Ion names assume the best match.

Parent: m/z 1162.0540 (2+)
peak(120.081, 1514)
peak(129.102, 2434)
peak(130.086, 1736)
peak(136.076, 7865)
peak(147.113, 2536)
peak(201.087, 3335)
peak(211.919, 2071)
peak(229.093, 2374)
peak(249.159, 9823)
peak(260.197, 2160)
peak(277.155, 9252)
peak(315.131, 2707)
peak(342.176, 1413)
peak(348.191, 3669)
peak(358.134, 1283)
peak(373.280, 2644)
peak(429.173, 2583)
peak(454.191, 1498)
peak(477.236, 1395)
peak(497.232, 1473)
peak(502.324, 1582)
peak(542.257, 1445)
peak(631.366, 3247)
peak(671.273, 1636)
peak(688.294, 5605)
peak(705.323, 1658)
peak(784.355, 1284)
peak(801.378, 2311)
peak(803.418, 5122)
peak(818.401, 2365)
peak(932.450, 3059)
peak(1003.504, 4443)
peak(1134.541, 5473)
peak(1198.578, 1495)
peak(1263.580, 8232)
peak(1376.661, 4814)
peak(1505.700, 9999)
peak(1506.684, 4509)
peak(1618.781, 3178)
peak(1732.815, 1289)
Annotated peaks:
129.102	y1-H2O
130.086	y1-NH3
136.076	immonium Y
147.113	y1
201.087	int. AE
229.093	int. NN
249.159	a2
260.197	y2
277.155	b2
315.131	int. AEN
342.176	int. NNI
348.191	b3
358.134	int. ENN
373.280	y3
429.173	int. AENN
477.236	b4
502.324	y4
631.366	y5
688.294	b6-NH3
705.323	b6
801.378	b7-NH3
803.418	y7
818.401	b7
932.450	y8
1003.504	y9
1134.541	y10
1263.580	y11
1376.661	y12
1505.700	y13
1618.781	y14
1732.815	y15
ID: YLAENNIEIEMAEGDEELLK [99%]
Molecular formula: C100H159N23O38S
Calculated monoisotopic mass: 2322.0937 Da
Precursor error: -0.1 ppm
Protein match: Aryl-phospho-beta-D-glucosidase BglH (bglH, P40740)
Order not shown by the fragments: Y1-L2, G14-D15

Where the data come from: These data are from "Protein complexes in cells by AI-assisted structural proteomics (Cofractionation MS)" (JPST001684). The sample is from Bacillus subtilis subsp. subtilis str. 168. Digestion of the proteins employed trypsin. Run on Q Exactive.